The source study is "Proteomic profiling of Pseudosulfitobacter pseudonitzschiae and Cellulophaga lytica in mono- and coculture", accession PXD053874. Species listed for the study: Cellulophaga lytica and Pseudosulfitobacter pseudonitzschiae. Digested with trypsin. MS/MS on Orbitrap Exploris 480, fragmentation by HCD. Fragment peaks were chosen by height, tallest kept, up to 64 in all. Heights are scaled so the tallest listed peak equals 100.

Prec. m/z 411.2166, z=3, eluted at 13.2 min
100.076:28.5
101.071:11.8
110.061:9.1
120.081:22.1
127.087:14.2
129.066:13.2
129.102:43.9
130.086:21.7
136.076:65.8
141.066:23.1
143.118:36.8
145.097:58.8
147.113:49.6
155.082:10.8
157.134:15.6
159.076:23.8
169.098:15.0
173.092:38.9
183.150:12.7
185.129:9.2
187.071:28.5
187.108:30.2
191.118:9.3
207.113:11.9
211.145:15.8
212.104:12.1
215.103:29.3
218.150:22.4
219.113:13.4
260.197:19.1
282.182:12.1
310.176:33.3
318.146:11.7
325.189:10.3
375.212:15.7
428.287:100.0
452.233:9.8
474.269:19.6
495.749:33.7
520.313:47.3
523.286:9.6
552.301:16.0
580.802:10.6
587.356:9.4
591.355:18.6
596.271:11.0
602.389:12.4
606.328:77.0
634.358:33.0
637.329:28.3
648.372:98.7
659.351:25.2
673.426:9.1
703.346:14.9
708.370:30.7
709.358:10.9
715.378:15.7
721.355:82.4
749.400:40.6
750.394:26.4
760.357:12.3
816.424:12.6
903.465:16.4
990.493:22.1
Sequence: AGLSSTYKYNK [near certain]
Chemical formula: C55H86N14O18
Calculated mass: 1230.6245 Da
Bond coverage: 7 of 10
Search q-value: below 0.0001
Measured neutral mass: 1230.628 Da
Order not fixed by the main ion series: Y7-N10
Marked peaks: [(101.071, "a2"), (129.066, "b2"), (129.102, "y1-H2O"), (130.086, "y1-NH3"), (136.076, "imm. Y"), (147.113, "y1"), (452.233, "y7²⁺"), (495.749, "y8²⁺"), (580.802, "y10²⁺"), (715.378, "y5"), (816.424, "y6"), (903.465, "y7"), (990.493, "y8")]